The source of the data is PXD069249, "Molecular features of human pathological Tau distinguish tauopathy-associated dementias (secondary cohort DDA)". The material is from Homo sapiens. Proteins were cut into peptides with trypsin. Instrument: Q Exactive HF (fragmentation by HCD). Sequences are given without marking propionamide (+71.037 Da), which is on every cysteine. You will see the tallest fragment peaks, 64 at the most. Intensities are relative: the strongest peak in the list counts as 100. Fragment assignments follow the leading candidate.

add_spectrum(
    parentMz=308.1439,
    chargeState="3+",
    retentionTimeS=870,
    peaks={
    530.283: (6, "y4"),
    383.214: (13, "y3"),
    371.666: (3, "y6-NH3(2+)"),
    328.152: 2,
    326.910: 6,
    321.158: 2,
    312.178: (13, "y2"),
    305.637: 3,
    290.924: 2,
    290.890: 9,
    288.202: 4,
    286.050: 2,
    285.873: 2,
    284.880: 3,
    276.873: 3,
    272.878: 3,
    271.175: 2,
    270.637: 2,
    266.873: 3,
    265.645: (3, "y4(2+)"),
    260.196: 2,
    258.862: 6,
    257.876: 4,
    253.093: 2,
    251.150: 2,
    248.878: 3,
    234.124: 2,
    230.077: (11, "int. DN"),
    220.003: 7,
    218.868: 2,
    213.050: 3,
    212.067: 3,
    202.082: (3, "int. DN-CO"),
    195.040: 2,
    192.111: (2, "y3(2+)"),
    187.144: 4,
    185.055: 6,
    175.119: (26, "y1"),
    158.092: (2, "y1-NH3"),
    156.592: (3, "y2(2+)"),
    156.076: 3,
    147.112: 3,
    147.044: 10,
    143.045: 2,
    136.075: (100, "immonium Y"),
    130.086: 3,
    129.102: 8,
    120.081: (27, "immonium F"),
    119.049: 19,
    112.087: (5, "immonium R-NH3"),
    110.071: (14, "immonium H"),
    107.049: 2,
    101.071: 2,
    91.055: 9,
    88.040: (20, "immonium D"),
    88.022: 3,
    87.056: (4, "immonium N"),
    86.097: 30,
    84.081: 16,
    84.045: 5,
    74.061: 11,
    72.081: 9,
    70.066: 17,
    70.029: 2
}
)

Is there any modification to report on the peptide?
Modifications to report: none.

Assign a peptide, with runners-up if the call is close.
1. YDNFAHR (confidence 95%)

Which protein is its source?
Protein NipSnap homolog 3A (NIPSNAP3A, Q9UFN0), residues 90 to 96; it is shared, with other genes numbering 1.

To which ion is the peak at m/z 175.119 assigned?
mz=175.119; ion=y1; description=the last residue (R), charge 1+

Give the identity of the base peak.
The peak at m/z 136.075 is assigned to immonium Y, which represents the immonium ion of tyrosine.